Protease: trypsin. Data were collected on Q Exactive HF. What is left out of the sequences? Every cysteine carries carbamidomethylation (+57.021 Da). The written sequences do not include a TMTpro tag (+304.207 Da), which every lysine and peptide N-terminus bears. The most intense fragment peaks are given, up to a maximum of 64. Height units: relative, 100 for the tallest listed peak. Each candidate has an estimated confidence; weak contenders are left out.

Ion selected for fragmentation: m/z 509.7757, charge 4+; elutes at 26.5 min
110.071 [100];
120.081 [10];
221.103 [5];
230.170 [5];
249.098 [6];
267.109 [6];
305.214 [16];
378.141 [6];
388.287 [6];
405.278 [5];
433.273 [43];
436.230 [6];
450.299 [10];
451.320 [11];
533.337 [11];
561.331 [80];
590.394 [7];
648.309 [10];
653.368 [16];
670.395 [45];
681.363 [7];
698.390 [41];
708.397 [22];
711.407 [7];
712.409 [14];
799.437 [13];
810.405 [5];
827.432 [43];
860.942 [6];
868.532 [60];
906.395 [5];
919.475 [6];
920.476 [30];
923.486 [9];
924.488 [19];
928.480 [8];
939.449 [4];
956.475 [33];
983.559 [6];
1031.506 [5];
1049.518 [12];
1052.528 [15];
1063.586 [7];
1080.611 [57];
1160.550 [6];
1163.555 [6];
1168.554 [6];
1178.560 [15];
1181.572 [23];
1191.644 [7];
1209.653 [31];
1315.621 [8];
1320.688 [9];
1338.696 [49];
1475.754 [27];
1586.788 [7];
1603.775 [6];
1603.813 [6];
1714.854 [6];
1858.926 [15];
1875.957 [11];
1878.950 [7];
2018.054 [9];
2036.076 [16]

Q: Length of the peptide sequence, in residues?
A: The peptide is 12 residues long.

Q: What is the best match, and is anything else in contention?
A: QQHEEPDGGFRK, confident

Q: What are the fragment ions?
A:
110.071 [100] [immonium H];
120.081 [10] [immonium F];
221.103 [5] [unknown];
230.170 [5] [unknown];
249.098 [6] [int(HE-H2O)];
267.109 [6] [int(HE)];
305.214 [16] [intact tag];
378.141 [6] [unknown];
388.287 [6] [unknown];
405.278 [5] [a1];
433.273 [43] [b1];
436.230 [6] [unknown];
450.299 [10] [unknown];
451.320 [11] [y1];
533.337 [11] [a2];
561.331 [80] [b2];
590.394 [7] [y2-NH3];
648.309 [10] [unknown];
653.368 [16] [unknown];
670.395 [45] [a3];
681.363 [7] [b3-NH3];
698.390 [41] [b3];
708.397 [22] [unknown];
711.407 [7] [unknown];
712.409 [14] [unknown];
799.437 [13] [a4];
810.405 [5] [b4-NH3];
827.432 [43] [b4];
860.942 [6] [unknown];
868.532 [60] [y5];
906.395 [5] [unknown];
919.475 [6] [unknown];
920.476 [30] [unknown];
923.486 [9] [unknown];
924.488 [19] [unknown];
928.480 [8] [a5];
939.449 [4] [b5-NH3];
956.475 [33] [b5];
983.559 [6] [y6];
1031.506 [5] [unknown];
1049.518 [12] [unknown];
1052.528 [15] [unknown];
1063.586 [7] [y7-NH3];
1080.611 [57] [y7];
1160.550 [6] [unknown];
1163.555 [6] [unknown];
1168.554 [6] [b7];
1178.560 [15] [unknown];
1181.572 [23] [unknown];
1191.644 [7] [y8-H2O];
1209.653 [31] [y8];
1315.621 [8] [unknown];
1320.688 [9] [y9-H2O];
1338.696 [49] [y9];
1475.754 [27] [y10];
1586.788 [7] [y11-NH3];
1603.775 [6] [unknown];
1603.813 [6] [y11];
1714.854 [6] [unknown];
1858.926 [15] [unknown];
1875.957 [11] [unknown];
1878.950 [7] [unknown];
2018.054 [9] [unknown];
2036.076 [16] [parent]

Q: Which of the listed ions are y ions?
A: y1, y5, y6, y7, y8, y9, y10 and y11.

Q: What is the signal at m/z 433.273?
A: Ion b1 is the peak at m/z 433.273: the first residue (Q), charge 1+.

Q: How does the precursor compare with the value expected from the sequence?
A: From the calculated m/z, 509.7756, an error of +0.2 ppm follows.